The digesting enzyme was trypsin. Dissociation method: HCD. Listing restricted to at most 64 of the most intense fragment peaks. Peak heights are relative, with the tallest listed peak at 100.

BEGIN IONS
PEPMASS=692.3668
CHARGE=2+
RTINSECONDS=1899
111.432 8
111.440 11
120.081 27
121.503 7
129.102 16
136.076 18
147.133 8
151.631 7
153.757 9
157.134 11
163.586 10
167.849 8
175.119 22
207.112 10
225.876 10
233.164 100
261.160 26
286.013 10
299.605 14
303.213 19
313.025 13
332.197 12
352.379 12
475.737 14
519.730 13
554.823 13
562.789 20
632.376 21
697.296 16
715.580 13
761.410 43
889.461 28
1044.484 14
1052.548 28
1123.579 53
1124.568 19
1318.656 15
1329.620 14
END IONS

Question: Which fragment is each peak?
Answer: 120.081 F immonium, 136.076 Y immonium, 175.119 y1, 233.164 a2, 261.160 b2, 303.213 y2, 332.197 b3, 632.376 y5, 761.410 y6, 889.461 y7, 1052.548 y8, 1123.579 y9

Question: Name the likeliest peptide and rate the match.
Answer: FIAYQETVEKR
ID confidence: 99%
Competing matches: none close

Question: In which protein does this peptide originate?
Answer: HEAT repeat-containing protein 3 (HEATR3, Q7Z4Q2), residues 667 to 677.

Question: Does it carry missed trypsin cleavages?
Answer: 1, on the C-terminal side of K10.

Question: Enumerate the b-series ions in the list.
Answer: b2 and b3.